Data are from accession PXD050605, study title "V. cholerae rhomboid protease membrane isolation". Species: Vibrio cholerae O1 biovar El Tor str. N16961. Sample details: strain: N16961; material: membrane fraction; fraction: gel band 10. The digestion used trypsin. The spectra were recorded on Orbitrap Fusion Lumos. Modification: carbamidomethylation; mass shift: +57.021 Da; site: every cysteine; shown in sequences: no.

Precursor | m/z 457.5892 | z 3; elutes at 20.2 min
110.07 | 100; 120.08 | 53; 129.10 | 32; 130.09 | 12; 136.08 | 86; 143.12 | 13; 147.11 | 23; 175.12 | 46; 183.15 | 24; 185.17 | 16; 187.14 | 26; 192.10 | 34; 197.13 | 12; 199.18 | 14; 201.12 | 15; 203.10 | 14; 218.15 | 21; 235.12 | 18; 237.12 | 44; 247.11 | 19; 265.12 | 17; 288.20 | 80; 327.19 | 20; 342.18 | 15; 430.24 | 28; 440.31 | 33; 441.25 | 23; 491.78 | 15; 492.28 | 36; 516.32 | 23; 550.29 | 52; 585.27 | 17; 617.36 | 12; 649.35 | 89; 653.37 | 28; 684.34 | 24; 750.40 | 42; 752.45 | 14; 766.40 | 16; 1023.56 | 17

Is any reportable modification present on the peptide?
No reportable modification.

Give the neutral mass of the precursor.
1369.746 Da, which is the difference m/z − 1.00728 multiplied by 3.

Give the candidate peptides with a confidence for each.
HPLGDVVHLDLR, 99%

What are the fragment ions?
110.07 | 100 Imm-H; 120.08 | 53 none; 129.10 | 32 none; 130.09 | 12 none; 136.08 | 86 none; 143.12 | 13 none; 147.11 | 23 none; 175.12 | 46 y1; 183.15 | 24 none; 185.17 | 16 none; 187.14 | 26 none; 192.10 | 34 none; 197.13 | 12 none; 199.18 | 14 none; 201.12 | 15 none; 203.10 | 14 none; 218.15 | 21 none; 235.12 | 18 b2; 237.12 | 44 none; 247.11 | 19 none; 265.12 | 17 none; 288.20 | 80 y2; 327.19 | 20 y5^2; 342.18 | 15 none; 430.24 | 28 none; 440.31 | 33 none; 441.25 | 23 none; 491.78 | 15 none; 492.28 | 36 none; 516.32 | 23 y4; 550.29 | 52 none; 585.27 | 17 none; 617.36 | 12 y11^2; 649.35 | 89 none; 653.37 | 28 y5; 684.34 | 24 none; 750.40 | 42 none; 752.45 | 14 y6; 766.40 | 16 none; 1023.56 | 17 y9

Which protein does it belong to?
Fumarate reductase flavoprotein subunit (VC_2656, Q9KNS5), residues 307 to 318.

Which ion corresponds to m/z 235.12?
The signal at m/z 235.12 corresponds to b2, namely the first 2 residues (HP), charge 1+.

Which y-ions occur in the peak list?
y1, y2, y4, y5, y6, y9 and y11.

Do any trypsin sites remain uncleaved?
There are none.